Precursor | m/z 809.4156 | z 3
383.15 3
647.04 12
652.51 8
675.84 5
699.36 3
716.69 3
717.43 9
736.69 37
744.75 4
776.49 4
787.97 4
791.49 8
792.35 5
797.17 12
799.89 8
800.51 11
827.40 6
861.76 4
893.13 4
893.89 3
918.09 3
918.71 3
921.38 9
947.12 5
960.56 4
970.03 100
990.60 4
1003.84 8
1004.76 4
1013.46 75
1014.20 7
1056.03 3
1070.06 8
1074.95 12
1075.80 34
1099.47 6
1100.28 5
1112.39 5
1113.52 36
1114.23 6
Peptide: VTSISPGMVDTAITAAYNPTDR[Label:13C(6)15N(4)]K[Label:13C(6)15N(2)], 90%
Modified residues: a heavy SILAC label on R22 and a heavy SILAC label on K23; Molecular formula: C91[13C]12H170N22[15N]6O36S; Mass error: -1.2 ppm; Explained intensity: 52%; Backbone bonds with an ion: 7 of 22; Protein's organism: Staphylococcus aureus; Precursor neutral mass: 2425.225 Da; Order not fixed by the main ion series: V1-T2, V9-K23
What each peak is: [(827.40, "y(15)²⁺"), (893.13, "y(16)²⁺"), (921.38, "y(17)²⁺"), (970.03, "y(18)²⁺"), (647.04, "y(18)³⁺"), (1013.46, "y(19)²⁺"), (1070.06, "y(20)²⁺"), (1113.52, "y(21)²⁺"), (383.15, "b(4)-H2O")]

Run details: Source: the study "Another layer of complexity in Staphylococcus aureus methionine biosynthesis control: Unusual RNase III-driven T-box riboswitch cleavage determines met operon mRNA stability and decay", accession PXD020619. organism=Staphylococcus aureus subsp. aureus str. Newman. Sample conditions: strain: Newman; material: cells; medium: chemically defined medium without methionine; treatment: methionine addition after methionine deprivation; dose: 10 mM methionine. The proteins underwent trypsin digestion. Low-resolution MS/MS; allow 0.5 m/z on fragment masses.